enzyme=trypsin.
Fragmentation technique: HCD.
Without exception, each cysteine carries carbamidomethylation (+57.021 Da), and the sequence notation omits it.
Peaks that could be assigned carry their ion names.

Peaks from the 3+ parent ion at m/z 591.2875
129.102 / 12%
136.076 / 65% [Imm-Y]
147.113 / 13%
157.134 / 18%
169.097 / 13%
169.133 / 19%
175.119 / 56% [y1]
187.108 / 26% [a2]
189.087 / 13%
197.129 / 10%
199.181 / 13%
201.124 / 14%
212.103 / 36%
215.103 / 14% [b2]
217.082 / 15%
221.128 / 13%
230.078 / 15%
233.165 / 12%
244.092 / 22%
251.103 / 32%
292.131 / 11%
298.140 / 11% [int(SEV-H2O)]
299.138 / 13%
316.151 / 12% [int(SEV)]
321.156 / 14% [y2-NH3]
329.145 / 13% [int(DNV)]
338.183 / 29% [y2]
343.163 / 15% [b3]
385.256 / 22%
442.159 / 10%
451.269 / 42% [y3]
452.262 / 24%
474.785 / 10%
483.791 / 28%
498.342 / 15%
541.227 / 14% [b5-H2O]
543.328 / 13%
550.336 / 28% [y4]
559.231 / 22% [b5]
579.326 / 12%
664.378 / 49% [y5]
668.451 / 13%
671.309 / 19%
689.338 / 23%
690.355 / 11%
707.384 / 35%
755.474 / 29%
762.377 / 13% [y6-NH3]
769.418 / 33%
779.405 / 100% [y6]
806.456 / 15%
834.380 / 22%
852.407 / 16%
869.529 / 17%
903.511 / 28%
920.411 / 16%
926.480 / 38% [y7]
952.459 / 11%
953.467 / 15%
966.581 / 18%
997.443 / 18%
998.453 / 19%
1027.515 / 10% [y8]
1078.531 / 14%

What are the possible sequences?
#1 VDQSEVSTFDNVIYR 99%